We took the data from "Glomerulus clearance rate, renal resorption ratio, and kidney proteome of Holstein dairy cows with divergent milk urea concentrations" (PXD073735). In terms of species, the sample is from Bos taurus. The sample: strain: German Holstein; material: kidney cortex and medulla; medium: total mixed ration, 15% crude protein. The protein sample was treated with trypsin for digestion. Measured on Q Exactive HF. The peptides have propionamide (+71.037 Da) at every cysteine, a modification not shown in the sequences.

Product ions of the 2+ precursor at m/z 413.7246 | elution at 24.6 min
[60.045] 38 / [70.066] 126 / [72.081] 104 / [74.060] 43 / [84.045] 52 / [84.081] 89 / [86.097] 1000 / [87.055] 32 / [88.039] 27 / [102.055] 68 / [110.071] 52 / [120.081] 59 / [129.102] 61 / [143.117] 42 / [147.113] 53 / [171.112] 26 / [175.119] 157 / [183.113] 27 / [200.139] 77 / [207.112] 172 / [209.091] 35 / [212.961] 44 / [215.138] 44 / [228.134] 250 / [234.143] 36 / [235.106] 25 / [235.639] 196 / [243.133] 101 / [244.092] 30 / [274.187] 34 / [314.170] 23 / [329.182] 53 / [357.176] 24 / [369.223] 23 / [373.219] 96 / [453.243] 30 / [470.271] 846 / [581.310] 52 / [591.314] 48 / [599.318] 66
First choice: GGLEPPTR, probability 0.99
Modifications: none; Theoretical neutral mass: 825.4345 Da; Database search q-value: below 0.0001; From protein: Sodium/nucleoside cotransporter (SLC28A2, F1N428); Residues: 48-55; Species: Bos taurus; Stretches of unproven order: G1-L3, P6-T7
Peak assignments:
ion	m/z
y1	175.12
y3	373.22
y4	470.27
y4++	235.64
y5	599.32
b3	228.13
b4	357.18
y4-NH3	453.24
a2	87.06
a3	200.14
a4	329.18
internal GL-CO	143.12
internal GL	171.11
internal LE-CO	215.14
internal LE	243.13
imm. P	70.07
imm. T	74.06
imm. E-H2O	84.05
imm. L/I	86.10
imm. E	102.06